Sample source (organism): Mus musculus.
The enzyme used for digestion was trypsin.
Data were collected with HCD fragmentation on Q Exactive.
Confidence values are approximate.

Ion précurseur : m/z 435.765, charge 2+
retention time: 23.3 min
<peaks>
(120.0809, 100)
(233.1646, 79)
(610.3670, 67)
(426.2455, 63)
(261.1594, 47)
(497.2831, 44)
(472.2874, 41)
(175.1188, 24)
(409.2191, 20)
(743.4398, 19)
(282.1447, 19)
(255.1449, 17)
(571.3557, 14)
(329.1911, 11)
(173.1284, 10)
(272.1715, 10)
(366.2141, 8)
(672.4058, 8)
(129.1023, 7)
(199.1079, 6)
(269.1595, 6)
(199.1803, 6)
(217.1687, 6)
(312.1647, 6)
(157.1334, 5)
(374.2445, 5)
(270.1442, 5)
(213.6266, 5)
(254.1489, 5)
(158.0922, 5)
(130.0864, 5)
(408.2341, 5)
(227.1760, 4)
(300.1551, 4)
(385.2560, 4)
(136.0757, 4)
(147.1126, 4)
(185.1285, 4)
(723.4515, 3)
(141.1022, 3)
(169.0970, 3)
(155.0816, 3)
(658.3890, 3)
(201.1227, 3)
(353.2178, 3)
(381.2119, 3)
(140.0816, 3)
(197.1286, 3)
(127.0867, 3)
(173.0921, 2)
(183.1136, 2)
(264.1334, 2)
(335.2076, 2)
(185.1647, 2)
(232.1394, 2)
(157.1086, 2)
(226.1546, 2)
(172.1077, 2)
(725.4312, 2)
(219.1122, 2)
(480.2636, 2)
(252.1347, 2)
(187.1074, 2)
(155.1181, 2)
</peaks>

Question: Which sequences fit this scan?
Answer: FLLAPPGR (confidence 0.99)

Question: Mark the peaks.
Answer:
imm(F)	120.0809
a2	233.1646
y6	610.3670
y4	426.2455
b2	261.1594
y5	497.2831
y1	175.1188
y4-NH3	409.2191
y3	329.1911
internal-LL-CO	199.1803
y3-NH3	312.1647
internal-LA-CO	157.1334
b3	374.2445
y4++	213.6266
y1-NH3	158.0922
y4-H2O	408.2341
internal-LL	227.1760
internal-LA	185.1285
y7	723.4515
internal-AP-CO	141.1022
internal-AP	169.0970
internal-PG	155.0816
internal-PG-CO	127.0867
y2	232.1394
y1-H2O	157.1086
internal-PPG	252.1347

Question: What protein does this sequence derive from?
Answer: Krueppel-like factor 2 (Klf2, Q60843), residues 111 to 118 (shared; other genes: 1).

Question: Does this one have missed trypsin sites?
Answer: It has none.

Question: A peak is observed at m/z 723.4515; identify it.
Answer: m/z: 723.4515 | Ion: y7 | Description: the last 7 residues (LLAPPGR), charge 1+

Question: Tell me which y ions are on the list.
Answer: y1, y2, y3, y4, y5, y6 and y7.